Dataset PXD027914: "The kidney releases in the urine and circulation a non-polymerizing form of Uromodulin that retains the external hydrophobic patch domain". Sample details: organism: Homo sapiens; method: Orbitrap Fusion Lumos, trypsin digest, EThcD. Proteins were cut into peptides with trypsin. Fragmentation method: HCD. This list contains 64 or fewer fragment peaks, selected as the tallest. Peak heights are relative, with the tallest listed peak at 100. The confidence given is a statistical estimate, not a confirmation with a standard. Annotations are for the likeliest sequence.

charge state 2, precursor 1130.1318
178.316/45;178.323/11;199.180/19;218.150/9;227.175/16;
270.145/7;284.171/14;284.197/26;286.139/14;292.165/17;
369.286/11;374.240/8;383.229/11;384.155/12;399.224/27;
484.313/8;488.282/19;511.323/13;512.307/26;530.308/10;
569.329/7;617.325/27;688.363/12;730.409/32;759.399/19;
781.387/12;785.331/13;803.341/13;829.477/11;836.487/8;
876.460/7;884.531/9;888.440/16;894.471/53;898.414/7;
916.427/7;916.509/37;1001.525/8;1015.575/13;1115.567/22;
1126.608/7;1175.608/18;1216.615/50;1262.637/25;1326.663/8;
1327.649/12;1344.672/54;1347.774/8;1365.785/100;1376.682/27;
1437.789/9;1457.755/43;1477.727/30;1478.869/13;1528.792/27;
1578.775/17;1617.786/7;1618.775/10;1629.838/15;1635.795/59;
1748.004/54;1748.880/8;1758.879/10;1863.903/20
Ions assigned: {"284.171": "y2 +HK", "530.308": "y4 +FV", "884.531": "y8", "1365.785": "y13", "1478.869": "y14 +I", "1748.004": "y17 +PTA", "384.155": "b3 +YGY", "781.387": "b7", "894.471": "b8 +I", "688.363": "b13^2", "1347.774": "y13-18", "876.460": "b8-18", "270.145": "internal PTA", "286.139": "internal AVD", "383.229": "internal PTAI", "399.224": "internal VDAL"}
Proposed sequence: YGYKPTAIPVAVDALAVFVHK
Probability: 90%
Other candidates: none
Mods: none | Elemental formula: C109H167N25O27 | Calculated mass: 2258.2463 Da | Precursor mass error: +1.2 ppm | Matched intensity: 28% | Bond coverage: 7 of 20 | Observed mass: 2258.249 Da
Apparently also in the isolation window: IIGIDLGTTNSC(cam)VSVLENGVAK, charge 2, m/z 1130.60; its peaks: y2 218.150, b2 227.175, b3 284.197, y4 374.240, y5 488.282, b5 512.307, y6 617.325, y7 730.409, y8 829.477, y9 916.509, y10 1015.575, y11 1175.608, y12 1262.637, b13 1344.672, y13 1376.682, y14 1477.727, y15 1578.775, y16 1635.795, y17 1748.880, y18 1863.903